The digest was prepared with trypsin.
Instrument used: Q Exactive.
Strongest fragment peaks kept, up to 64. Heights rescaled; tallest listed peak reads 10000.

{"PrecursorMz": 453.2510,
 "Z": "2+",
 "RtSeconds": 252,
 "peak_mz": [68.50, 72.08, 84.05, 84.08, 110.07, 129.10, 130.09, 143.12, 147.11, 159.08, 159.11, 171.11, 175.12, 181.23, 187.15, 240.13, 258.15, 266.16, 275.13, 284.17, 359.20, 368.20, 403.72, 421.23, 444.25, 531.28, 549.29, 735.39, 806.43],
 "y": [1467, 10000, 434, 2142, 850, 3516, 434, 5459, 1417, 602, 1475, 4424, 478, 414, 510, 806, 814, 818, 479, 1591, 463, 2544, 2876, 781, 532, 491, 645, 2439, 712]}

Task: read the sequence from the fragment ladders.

The precursor, m/z 453.2510 with charge state 2+, has neutral mass 904.487 Da.

y ladder (C-terminus first), start = water + proton (19.018):
y1 147.11: +128.09 = K
y2 284.17: +137.06 = H
y3 421.23: +137.06 = H
y4 549.29: +128.06 = Q
y6 735.39: +186.10 = a gap consistent with S + V
y7 806.43: +71.04 = A
The last y ion falls 99.06 short of MH+, which corresponds to V

b ladder from the N-terminus, baseline proton = 1.007:
b2 171.11: +170.10 = a gap consistent with A + V, or G + L/I
b3 258.15: +87.04 = S

From b 258.15, y 549.29 and the neutral mass: 99.06 = V

The peptide assignment is VASVQHHK, for which the calculated mass is 904.488 Da.

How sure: secure, 99%
Fragment assignments:
mz,ion
147.11,y1
284.17,y2
421.23,y3
549.29,y4
735.39,y6
368.20,y6++
806.43,y7
403.72,y7++
171.11,b2
258.15,b3
129.10,y1-H2O
130.09,y1-NH3
266.16,y2-H2O
531.28,y4-H2O
359.20,y6-H2O++
240.13,b3-H2O
143.12,a2
444.25,prec-H2O++
159.08,int(AS)
275.13,int(HH)
72.08,immonium V
84.05,immonium Q-NH3
84.08,immonium K-NH3
110.07,immonium H